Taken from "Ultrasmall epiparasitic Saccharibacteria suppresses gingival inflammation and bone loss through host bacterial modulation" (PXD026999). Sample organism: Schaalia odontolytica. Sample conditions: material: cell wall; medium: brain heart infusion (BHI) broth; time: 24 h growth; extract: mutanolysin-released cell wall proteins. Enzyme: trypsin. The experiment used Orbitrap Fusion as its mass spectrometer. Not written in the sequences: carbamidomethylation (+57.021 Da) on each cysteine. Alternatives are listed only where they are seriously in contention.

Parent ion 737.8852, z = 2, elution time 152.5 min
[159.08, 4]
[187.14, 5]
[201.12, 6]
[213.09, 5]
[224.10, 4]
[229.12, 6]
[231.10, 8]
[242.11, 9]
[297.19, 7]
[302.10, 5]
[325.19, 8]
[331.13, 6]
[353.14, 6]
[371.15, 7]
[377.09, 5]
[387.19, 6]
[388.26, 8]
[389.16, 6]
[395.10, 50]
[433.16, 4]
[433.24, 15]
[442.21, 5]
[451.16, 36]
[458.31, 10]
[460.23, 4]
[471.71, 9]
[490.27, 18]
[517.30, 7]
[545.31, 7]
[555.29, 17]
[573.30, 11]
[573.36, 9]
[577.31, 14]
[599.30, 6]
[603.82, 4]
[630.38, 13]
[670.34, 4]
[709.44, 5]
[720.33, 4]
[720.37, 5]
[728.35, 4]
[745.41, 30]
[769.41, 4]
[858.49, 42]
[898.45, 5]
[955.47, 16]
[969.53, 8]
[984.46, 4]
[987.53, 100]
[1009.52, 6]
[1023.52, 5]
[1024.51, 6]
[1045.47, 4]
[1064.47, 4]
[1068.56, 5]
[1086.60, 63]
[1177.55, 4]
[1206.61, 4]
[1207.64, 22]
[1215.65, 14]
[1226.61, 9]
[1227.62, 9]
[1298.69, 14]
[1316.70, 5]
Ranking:
1. ASTEVELDLEGALK, 99%
Modified residues: none
Calculated monoisotopic mass: 1473.7563 Da
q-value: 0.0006
Residues the ladder does not order: A1-S2, G11-K14
Explained peaks: 388.26 (y4), 517.30 (y5), 630.38 (y6), 745.41 (y7), 858.49 (y8), 987.53 (y9), 1086.60 (y10), 1215.65 (y11), 1316.70 (y12), 159.08 (b2), 389.16 (b4), 969.53 (y9-H2O), 1298.69 (y12-H2O), 242.11 (b3-H2O), 371.15 (b4-H2O), 201.12 (internal-EV-CO), 213.09 (internal-TE-H2O), 229.12 (internal-EV), 231.10 (internal-TE)